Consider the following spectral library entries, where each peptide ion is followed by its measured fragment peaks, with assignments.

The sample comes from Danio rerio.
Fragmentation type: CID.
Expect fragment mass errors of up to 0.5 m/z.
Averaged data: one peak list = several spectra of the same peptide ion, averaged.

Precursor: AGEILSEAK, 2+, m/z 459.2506
<peaks>
[197.00,60],
[218.00,133],
[243.00,117],
[258.00,284] b3,
[259.00,65],
[325.20,67],
[326.20,82],
[329.20,73] y3-18,
[338.20,71],
[343.20,195] a4,
[347.20,154] y3,
[353.20,112] b4-18,
[371.20,314] b4,
[372.20,82] b4 iso1,
[382.80,60],
[386.20,76],
[393.20,96],
[395.40,78],
[413.60,58],
[433.60,143],
[434.20,877] y4,
[435.20,179] y4 iso1,
[438.40,71],
[439.20,79],
[440.20,83],
[440.60,80],
[441.20,68],
[441.80,60],
[442.40,69],
[443.40,87],
[444.80,62],
[447.60,78],
[448.20,77],
[448.80,74],
[449.40,78],
[449.80,79],
[450.20,280] precursor-18^2,
[450.80,215],
[451.40,92],
[451.80,78],
[452.20,93],
[452.60,71],
[453.00,148],
[453.60,62],
[454.00,69],
[466.40,107],
[467.20,62],
[484.40,306] b5,
[485.20,94] b5 iso1,
[508.60,61],
[547.40,999] y5,
[548.40,283] y5 iso1,
[549.40,75],
[571.40,89] b6,
[584.80,205],
[660.40,525] y6,
[661.40,166] y6 iso1,
[700.40,61] b7,
[701.40,59],
[745.40,92],
[746.40,64],
[771.40,86] b8,
[789.40,119] y7,
[790.60,68] y7 iso1
</peaks>
Confidence in the match: 0.99

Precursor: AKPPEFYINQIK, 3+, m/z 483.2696
<peaks>
[199.80,69],
[277.00,26],
[308.20,50],
[308.60,28],
[322.00,25],
[324.00,32],
[335.60,46],
[336.00,35],
[389.80,85] y6^2,
[390.20,75],
[403.20,46],
[403.80,27],
[417.20,102] b7^2,
[417.60,39],
[418.20,27],
[459.80,52],
[460.80,34],
[463.20,122] y7^2,
[463.80,60],
[464.20,32],
[464.80,26],
[465.20,26],
[468.40,33],
[470.60,30],
[472.00,26],
[473.20,31],
[473.80,46] b8^2,
[474.20,41],
[474.80,31],
[475.60,39],
[476.80,28],
[477.80,49],
[478.80,30],
[502.40,231] y4,
[503.40,70] y4 iso1,
[504.20,24],
[506.20,27],
[523.20,45] b5,
[615.40,254] y5,
[616.40,118] y5 iso1,
[617.40,30],
[624.00,350],
[624.80,999] y10^2,
[625.20,643],
[625.80,305],
[626.20,103],
[626.80,37],
[651.80,24],
[653.40,26],
[670.40,62] b6,
[671.40,27] b6 iso1,
[688.80,24],
[704.60,50],
[705.40,68],
[706.40,34],
[778.40,77] y6,
[779.40,37] y6 iso1,
[817.40,32],
[818.40,83],
[819.40,42],
[833.40,37] b7,
[834.40,35],
[925.60,26] y7,
[1174.60,28]
</peaks>
Confidence in the match: 0.99

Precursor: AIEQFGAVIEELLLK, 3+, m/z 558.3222
<peaks>
[242.00,118],
[243.00,112],
[260.00,381] y2,
[261.20,104],
[373.20,246] y3,
[408.60,141],
[409.20,161] b8^2,
[429.20,546] y7^2,
[429.80,348],
[430.40,175],
[430.80,115],
[465.20,282] b9^2,
[465.80,208],
[466.20,127],
[471.20,143],
[478.80,158] y8^2,
[479.20,125],
[486.40,199] y4,
[529.80,195] b10^2,
[530.20,118],
[543.00,120] y10^2,
[549.80,137],
[552.60,237] precursor-18^3,
[553.00,160],
[589.20,133] b5,
[594.20,131],
[594.80,136] b11^2,
[595.40,105],
[598.40,110] y5-17,
[615.40,433] y5,
[616.40,228],
[617.40,118],
[650.80,445] b12^2,
[651.40,341],
[651.80,184],
[652.40,119],
[672.40,134],
[707.40,999] b13^2,
[707.80,584],
[708.40,310],
[709.00,117],
[709.40,139],
[717.40,494] b7,
[718.40,219] b7 iso1,
[719.40,103],
[744.40,824] y6,
[745.40,717],
[746.40,236],
[747.00,118],
[764.00,331],
[764.40,401] b14^2,
[765.00,145],
[765.40,115],
[816.40,772] b8,
[817.40,387] b8 iso1,
[818.40,156],
[819.00,110],
[857.60,431] y7,
[858.60,238] y7 iso1,
[859.60,120],
[929.40,118] b9,
[1187.60,118] b11,
[1300.80,129] b12,
[1301.80,108] b12 iso1
</peaks>
Confidence in the match: 0.99

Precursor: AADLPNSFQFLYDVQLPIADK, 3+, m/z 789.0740
<peaks>
[333.20,79] y3,
[442.40,73] y8^2,
[525.40,181] y5-18,
[543.40,881] y5,
[544.40,188] y5 iso1,
[582.00,92],
[602.80,140] b11^2,
[656.40,431] y6,
[657.60,153] y6 iso1,
[658.40,84],
[669.20,68] b7,
[675.80,91],
[684.40,254] b12^2,
[711.40,103] y12^2,
[712.00,112],
[712.40,141],
[759.40,111],
[766.60,107] y13-18^2 or y7-18,
[767.00,88],
[767.40,305],
[768.40,104],
[769.00,67],
[769.40,107],
[776.00,168],
[778.00,112],
[797.20,95],
[799.40,76] b8-17,
[830.40,75],
[837.40,74],
[839.20,119],
[848.60,67],
[849.00,200] y14^2,
[855.60,188] b15^2,
[856.00,185],
[884.60,84],
[903.00,133] b16-18^2,
[903.60,82],
[912.00,999] b16^2,
[912.60,680],
[913.00,559],
[913.40,188],
[944.40,88] b9,
[945.40,75],
[980.20,110],
[997.60,95],
[998.00,125] y17^2,
[998.60,466] y9,
[1000.00,135],
[1017.60,106],
[1043.60,82] b19-18^2,
[1044.20,126],
[1052.40,95] b19^2,
[1053.20,143],
[1092.60,67],
[1162.60,86],
[1163.60,104],
[1204.80,108] b11,
[1205.80,97] b11 iso1,
[1352.20,74],
[1367.60,104] b12,
[1368.80,70],
[1483.00,68] b13,
[1583.00,92],
[1824.00,67]
</peaks>
Confidence in the match: 0.99

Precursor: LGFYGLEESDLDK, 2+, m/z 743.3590
<peaks>
[273.20,119],
[318.20,159] b3,
[368.20,108],
[375.20,139] y3,
[436.20,117],
[453.40,207] a4,
[454.20,102],
[490.40,207] y4,
[493.40,126],
[510.40,107] a5,
[538.20,152] b5,
[538.80,156],
[547.20,133],
[577.40,313] y5,
[578.40,120] y5 iso1,
[584.80,244] y10^2,
[585.20,120],
[597.20,155],
[606.40,117],
[623.40,144] a6,
[627.80,110],
[633.40,116] b6-18,
[649.40,140],
[650.60,130],
[651.40,224] b6,
[652.40,119] b6 iso1,
[657.40,134],
[658.40,190] y11^2,
[658.80,176],
[687.80,102],
[688.40,104] y6-18,
[690.60,146],
[706.40,400] y6,
[707.40,189] y6 iso1,
[724.20,119],
[726.00,116],
[727.60,163],
[732.20,112],
[733.20,148],
[734.40,316] precursor-18^2,
[734.80,184],
[735.40,191],
[735.80,119],
[736.40,263],
[736.80,182],
[762.40,102] b7-18,
[780.60,131],
[781.40,116],
[817.40,221] y7-18,
[835.40,761] y7,
[836.40,306] y7 iso1,
[837.40,146],
[858.80,156],
[909.40,115] b8,
[910.00,142],
[948.40,281] y8,
[949.60,154] y8 iso1,
[1005.60,999] y9,
[1006.60,544] y9 iso1,
[1007.60,164],
[1111.60,132] b10,
[1168.60,398] y10,
[1169.60,313] y10 iso1,
[1339.60,129] b12
</peaks>
Confidence in the match: 0.99